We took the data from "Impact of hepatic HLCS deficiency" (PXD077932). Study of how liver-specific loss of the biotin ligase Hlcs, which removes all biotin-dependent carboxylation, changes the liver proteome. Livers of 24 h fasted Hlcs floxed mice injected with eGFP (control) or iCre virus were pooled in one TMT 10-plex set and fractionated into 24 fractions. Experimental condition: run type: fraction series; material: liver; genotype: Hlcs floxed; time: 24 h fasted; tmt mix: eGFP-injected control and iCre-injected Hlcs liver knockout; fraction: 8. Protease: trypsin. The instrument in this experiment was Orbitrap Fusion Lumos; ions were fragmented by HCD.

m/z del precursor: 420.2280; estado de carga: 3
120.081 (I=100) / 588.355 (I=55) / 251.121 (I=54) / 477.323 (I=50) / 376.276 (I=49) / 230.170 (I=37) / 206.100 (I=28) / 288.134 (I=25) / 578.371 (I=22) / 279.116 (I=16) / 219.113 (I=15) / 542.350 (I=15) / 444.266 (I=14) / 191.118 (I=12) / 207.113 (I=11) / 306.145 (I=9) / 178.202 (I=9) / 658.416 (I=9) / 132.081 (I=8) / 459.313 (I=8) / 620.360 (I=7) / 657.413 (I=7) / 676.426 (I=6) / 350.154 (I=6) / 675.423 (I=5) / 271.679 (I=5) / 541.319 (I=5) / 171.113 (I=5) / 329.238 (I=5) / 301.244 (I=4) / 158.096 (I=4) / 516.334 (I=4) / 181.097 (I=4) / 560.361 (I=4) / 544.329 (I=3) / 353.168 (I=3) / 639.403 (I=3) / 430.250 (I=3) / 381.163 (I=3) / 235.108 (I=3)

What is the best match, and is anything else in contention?
MFASFPTTK[TMT6plex] (99%)

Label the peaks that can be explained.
[(120.081, "immonium F"), (191.118, "FA-CO internal"), (207.113, "SF-CO internal"), (219.113, "FA internal"), (230.170, "intact tag"), (235.108, "SF internal"), (251.121, "a2"), (279.116, "b2"), (288.134, "FAS-H2O internal"), (306.145, "FAS internal"), (350.154, "b3"), (376.276, "y1"), (459.313, "y2-H2O"), (477.323, "y2"), (560.361, "y3-H2O"), (578.371, "y3"), (657.413, "y4-H2O"), (675.423, "y4")]